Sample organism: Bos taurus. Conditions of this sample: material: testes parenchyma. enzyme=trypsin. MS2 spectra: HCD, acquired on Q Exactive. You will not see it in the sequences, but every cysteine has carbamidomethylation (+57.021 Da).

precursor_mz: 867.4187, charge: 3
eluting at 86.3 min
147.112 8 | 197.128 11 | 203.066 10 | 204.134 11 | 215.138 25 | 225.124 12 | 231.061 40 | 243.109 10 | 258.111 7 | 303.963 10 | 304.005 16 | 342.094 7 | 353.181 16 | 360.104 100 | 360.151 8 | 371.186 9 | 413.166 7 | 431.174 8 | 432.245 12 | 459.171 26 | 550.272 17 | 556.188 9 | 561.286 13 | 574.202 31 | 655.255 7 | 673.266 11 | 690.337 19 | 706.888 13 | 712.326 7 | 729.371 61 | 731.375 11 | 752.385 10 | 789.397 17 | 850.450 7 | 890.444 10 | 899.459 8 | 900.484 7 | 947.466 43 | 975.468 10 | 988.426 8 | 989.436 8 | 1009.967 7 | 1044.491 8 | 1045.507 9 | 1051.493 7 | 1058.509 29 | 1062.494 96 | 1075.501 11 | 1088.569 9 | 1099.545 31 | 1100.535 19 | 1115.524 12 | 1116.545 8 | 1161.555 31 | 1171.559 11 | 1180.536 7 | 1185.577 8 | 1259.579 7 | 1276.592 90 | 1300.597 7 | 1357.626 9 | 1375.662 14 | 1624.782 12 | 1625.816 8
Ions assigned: 215.138 a2, 225.124 b2-H2O, 353.181 b3-H2O, 371.186 b3, 550.272 y8²⁺, 729.371 y5, 1009.967 y17²⁺, 1058.509 b19²⁺, 1099.545 y8, 1115.524 y19²⁺, 1300.597 y10, 1357.626 y11, 1624.782 y14
Sequence: EIQNPQEHPGLGSNPCIPFFYR
Est. probability: 90%
Modifications: only the fixed ones | Monoisotopic mass: 2599.2278 Da | Precursor error: +2.5 ppm | Matched intensity: 22% | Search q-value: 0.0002 | From protein: Golgin A2 (GOLGA2, A0A3Q1LTM9) | Residues the ladder does not order: E1-Q3, N4-P5, Q6-H8, P9-L11, S13-N14, P15-I17, P18-F19, F20-R22